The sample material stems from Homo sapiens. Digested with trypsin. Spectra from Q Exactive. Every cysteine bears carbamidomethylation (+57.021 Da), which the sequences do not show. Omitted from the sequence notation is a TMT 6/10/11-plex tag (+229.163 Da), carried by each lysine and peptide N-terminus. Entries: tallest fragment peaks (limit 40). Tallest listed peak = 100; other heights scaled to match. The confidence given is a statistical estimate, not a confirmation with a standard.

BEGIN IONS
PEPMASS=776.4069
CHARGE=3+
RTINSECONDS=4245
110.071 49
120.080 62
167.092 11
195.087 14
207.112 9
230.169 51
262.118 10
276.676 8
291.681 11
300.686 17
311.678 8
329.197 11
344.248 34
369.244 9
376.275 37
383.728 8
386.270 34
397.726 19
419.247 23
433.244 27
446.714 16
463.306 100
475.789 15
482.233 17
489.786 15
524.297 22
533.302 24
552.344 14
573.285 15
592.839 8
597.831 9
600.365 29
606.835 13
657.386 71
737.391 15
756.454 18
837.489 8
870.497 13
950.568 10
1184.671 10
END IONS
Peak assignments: 110.071 = imm. H, 120.080 = imm. F, 167.092 = internal-GH-CO, 195.087 = internal-GH, 230.169 = cleaved tag, 262.118 = internal-FN, 276.676 = b3-H3PO4++, 291.681 = y3-H2O++, 300.686 = y3++, 329.197 = y4++, 376.275 = y1, 386.270 = b1, 397.726 = b5-H3PO4++, 433.244 = b6-H3PO4++, 446.714 = b5++, 463.306 = y2, 482.233 = b6++, 489.786 = b7-H3PO4++, 533.302 = b8-H3PO4++, 552.344 = b3-H3PO4, 573.285 = b8-H2O++, 600.365 = y3, 606.835 = b9-H3PO4++, 657.386 = y4, 737.391 = b11-H3PO4++, 756.454 = y5, 870.497 = y6
Rank 1: RPS[Phospho]QNAISFFNVGHSK
Assignment confidence: 0.99
Other contenders: none close
Theoretical neutral mass: 2326.1989 Da | Precursor error: -0.0 ppm | Bonds covered: 9 of 15 | Species: Homo sapiens | Precursor neutral mass: 2326.199 Da | Order not fixed by the main ion series: P2-N5, I7-F10